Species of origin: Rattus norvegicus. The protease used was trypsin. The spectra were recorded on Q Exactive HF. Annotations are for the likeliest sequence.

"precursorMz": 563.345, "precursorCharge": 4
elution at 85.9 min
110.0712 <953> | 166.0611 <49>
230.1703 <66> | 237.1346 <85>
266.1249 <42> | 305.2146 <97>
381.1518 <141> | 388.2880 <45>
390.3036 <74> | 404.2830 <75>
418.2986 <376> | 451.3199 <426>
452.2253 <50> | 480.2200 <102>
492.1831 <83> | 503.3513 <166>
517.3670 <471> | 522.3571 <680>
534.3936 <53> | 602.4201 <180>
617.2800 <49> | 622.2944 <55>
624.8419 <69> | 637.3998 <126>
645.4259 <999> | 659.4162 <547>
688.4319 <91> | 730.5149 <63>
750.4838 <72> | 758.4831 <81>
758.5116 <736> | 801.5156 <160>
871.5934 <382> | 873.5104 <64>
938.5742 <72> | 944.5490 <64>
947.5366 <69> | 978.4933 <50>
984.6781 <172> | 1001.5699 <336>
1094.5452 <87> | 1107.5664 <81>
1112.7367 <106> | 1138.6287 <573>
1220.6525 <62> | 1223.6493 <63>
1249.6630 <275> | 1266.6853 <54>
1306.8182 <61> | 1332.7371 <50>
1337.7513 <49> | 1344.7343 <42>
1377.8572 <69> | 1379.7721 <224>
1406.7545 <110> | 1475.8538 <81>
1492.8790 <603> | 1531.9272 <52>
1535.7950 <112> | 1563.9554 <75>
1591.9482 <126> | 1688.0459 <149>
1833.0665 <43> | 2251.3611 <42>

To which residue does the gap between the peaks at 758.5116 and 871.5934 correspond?
For a gap of 113.0818, the match is leucine or isoleucine (L/I), with residue mass 113.0841.

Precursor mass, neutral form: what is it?
2249.351 Da, i.e. (m/z − 1.00728) × 4.

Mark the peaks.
[(451.3199, "y1"), (522.3571, "y2"), (659.4162, "y3"), (758.4831, "y4"), (873.5104, "y5"), (944.5490, "y6"), (1001.5699, "y7"), (1138.6287, "y8"), (1266.6853, "y9"), (1379.7721, "y10"), (1833.0665, "y14"), (418.2986, "b1"), (517.3670, "b2"), (645.4259, "b3"), (758.5116, "b4"), (871.5934, "b5"), (984.6781, "b6"), (1112.7367, "b7"), (1306.8182, "b9"), (1377.8572, "b10"), (1492.8790, "b11"), (1591.9482, "b12"), (1249.6630, "y9-NH3"), (624.8419, "y9-H2O 2+"), (1475.8538, "b11-NH3"), (390.3036, "a1"), (730.5149, "a4"), (1563.9554, "a12"), (237.1346, "VH internal"), (266.1249, "QH internal"), (381.1518, "HGAD internal"), (110.0712, "Imm-H"), (305.2146, "cleaved tag")]

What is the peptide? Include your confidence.
[TMTpro]-IVQLLLQHGADVHAK[TMTpro] (confidence 99%)
Likely interfering peptide: [TMTpro]-IQAALHLWK[TMTpro], charge 3, m/z 563.36; its peaks: y2 637.3998, b4 688.4319, y3 750.4838, b5 801.5156, b6 938.5742